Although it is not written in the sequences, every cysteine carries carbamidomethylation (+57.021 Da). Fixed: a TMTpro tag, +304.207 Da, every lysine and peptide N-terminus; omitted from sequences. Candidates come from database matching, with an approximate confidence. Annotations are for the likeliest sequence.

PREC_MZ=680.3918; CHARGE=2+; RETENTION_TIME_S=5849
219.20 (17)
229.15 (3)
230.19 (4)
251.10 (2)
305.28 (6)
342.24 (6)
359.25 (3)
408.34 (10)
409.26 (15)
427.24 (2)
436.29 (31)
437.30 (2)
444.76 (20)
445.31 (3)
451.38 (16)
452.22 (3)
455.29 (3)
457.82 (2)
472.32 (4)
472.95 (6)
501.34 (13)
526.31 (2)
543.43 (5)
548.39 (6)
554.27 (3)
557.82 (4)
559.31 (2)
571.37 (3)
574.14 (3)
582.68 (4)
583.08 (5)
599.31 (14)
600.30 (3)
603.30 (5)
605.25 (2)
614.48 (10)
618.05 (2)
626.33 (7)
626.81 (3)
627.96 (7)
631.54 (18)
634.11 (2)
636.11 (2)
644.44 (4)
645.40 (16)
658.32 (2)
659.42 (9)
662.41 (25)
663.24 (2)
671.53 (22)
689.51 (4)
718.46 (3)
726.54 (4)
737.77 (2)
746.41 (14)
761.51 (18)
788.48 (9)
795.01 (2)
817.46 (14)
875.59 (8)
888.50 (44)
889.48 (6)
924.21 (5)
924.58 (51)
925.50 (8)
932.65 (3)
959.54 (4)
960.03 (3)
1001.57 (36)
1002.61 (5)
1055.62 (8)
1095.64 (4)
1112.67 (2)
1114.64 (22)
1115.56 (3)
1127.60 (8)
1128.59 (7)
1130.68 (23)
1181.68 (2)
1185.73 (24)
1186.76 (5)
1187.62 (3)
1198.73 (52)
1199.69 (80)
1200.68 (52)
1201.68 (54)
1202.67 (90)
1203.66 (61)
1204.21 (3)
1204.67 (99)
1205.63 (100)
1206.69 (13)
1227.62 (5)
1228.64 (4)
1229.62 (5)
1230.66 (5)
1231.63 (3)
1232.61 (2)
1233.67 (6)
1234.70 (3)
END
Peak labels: 229.15 -> y2-NH3, 342.24 -> y3-NH3, 359.25 -> y3, 408.34 -> a1, 436.29 -> b1, 437.30 -> b1 isotope, 455.29 -> y4-NH3, 472.32 -> y4, 543.43 -> y5, 571.37 -> a2, 599.31 -> b2, 600.30 -> b2 isotope, 614.48 -> y6, 671.53 -> prec-H2O^2, 718.46 -> a3, 746.41 -> b3, 761.51 -> y7, 817.46 -> b4, 888.50 -> b5, 889.48 -> b5 isotope, 924.58 -> y8, 925.50 -> y8 isotope, 1001.57 -> b6, 1002.61 -> b6 isotope, 1114.64 -> b7, 1115.56 -> b7 isotope, 1185.73 -> b8, 1186.76 -> b8 isotope
ID: MYFAALLAR
How sure: very high, 99%
Other possibilities: -
Mods: only the fixed ones
Chemical formula: C58[13C]7H103N13[15N]2O14S

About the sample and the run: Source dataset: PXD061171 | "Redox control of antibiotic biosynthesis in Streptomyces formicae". The analysed material came from Streptomyces formicae. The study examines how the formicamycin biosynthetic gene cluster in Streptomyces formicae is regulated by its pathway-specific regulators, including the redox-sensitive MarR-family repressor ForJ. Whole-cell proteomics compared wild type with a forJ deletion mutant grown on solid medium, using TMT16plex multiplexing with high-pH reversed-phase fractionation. Sample details: material: whole-cell biomass; medium: SFM agar; time: 5 days growth. Proteins were proteolysed with trypsin. Peptides were fragmented with CID and the spectra were recorded on Orbitrap Eclipse. The fragment scans are low resolution (about ±0.5 m/z).